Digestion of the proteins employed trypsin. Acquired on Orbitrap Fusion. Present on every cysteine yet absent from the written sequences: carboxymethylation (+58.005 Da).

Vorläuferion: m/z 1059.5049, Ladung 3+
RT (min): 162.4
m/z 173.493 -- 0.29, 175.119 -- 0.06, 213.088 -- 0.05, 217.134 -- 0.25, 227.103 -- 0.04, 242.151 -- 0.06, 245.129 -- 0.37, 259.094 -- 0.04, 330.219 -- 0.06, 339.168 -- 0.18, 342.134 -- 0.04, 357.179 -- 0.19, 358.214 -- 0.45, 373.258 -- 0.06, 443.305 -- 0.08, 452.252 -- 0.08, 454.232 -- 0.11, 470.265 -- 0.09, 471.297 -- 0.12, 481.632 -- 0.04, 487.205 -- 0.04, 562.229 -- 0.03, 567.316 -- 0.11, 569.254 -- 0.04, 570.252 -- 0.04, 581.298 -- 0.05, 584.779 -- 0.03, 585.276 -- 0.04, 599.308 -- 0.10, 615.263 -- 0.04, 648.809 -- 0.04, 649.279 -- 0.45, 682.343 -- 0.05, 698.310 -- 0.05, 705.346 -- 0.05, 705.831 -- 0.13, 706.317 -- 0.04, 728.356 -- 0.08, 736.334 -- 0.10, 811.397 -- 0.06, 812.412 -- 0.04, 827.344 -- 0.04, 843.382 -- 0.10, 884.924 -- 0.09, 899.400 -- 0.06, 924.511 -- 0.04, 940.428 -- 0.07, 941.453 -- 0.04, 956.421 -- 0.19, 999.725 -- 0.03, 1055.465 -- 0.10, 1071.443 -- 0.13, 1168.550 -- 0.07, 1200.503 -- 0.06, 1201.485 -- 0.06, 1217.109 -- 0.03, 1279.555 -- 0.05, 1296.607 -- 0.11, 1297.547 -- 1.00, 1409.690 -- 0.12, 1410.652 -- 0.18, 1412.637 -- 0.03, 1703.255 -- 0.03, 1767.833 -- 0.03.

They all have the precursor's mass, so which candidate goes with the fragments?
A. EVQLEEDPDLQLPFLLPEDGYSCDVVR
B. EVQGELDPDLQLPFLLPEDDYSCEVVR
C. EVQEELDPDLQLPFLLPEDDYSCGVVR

EVQLEEDPDLQLPFLLPEDGYSCDVVR, choice A. Ion matches (b and y): 20 for A, 4 for B and 18 for C.

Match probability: 99%
Peak annotations: 175.12: y1, 373.26: y3, 736.33: y6, 899.40: y7, 956.42: y8, 1071.44: y9, 1200.50: y10, 1297.55: y11, 649.28: y11²⁺, 1410.65: y12, 705.83: y12²⁺, 1767.83: y15, 357.18: b3, 470.27: b4, 599.31: b5, 728.36: b6, 843.38: b7, 940.43: b8, 1055.47: b9, 1168.55: b10, 1296.61: b11, 1409.69: b12, 339.17: b3-H2O, 452.25: b4-H2O, 581.30: b5-H2O, 1279.56: b11-NH3, 213.09: internal DP, 217.13: internal PF-CO, 227.10: internal PE, 242.15: internal QL, 245.13: internal PF, 259.09: internal EE, 342.13: internal EDP, 358.21: internal LPF, 454.23: internal PDLQ, 471.30: internal LPFL, 487.21: internal LEED, 567.32: internal PDLQL